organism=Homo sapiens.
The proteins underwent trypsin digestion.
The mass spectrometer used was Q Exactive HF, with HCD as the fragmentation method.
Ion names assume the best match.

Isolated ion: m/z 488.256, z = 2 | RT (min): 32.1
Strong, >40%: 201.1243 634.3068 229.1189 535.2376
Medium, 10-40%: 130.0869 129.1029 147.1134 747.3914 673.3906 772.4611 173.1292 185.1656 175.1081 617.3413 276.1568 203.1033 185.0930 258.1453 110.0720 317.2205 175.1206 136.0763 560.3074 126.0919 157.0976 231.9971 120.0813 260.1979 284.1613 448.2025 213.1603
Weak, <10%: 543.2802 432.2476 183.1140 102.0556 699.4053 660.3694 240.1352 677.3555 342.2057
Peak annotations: 147.1134 y1 +K, 276.1568 y2 +E, 448.2025 y4 +GD, 535.2376 y5 +S, 634.3068 y6 +V, 747.3914 y7 +I, 229.1189 b2 +DL, 342.2057 b3 +I, 129.1029 y1-H2O, 130.0869 y1-NH3, 258.1453 y2-H2O, 201.1243 a2, 185.1656 IV-CO internal, 213.1603 IV internal, 102.0556 imm(E)
Top hit: DLIVSGDEK
Assignment confidence: 99%
Not ruled out: -
PTMs: none
Calculated monoisotopic mass: 974.4920 Da
Cleavages seen: 6 of 8
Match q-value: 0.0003
Source protein: Gem-associated protein 5 (GEMIN5, Q8TEQ6)
Location: 123-131
Species: Homo sapiens